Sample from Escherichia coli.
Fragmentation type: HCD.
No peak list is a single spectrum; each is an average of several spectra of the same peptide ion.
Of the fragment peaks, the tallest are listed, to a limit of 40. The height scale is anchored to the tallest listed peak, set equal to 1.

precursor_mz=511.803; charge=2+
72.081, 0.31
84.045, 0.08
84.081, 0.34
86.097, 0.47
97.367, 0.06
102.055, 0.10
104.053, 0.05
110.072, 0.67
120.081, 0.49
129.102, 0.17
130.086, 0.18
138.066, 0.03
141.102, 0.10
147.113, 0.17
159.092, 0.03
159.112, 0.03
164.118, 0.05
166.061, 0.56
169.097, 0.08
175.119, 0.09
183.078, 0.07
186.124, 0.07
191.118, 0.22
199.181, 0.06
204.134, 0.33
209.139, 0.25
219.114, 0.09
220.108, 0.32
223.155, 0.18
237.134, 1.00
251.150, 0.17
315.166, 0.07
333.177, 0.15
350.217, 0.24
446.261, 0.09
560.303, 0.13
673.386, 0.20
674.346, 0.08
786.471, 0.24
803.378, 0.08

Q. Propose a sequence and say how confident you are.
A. {"HVLLNLADK": "99%"}

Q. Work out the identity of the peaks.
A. 147.113 (y1), 333.177 (y3), 446.261 (y4), 560.303 (y5), 673.386 (y6), 786.471 (y7), 237.134 (b2), 350.217 (b3), 129.102 (y1-H2O), 130.086 (y1-NH3), 315.166 (y3-H2O), 209.139 (a2), 72.081 (immonium V), 84.081 (immonium K-NH3), 86.097 (immonium L/I), 110.072 (immonium H)

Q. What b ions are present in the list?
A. b2 and b3.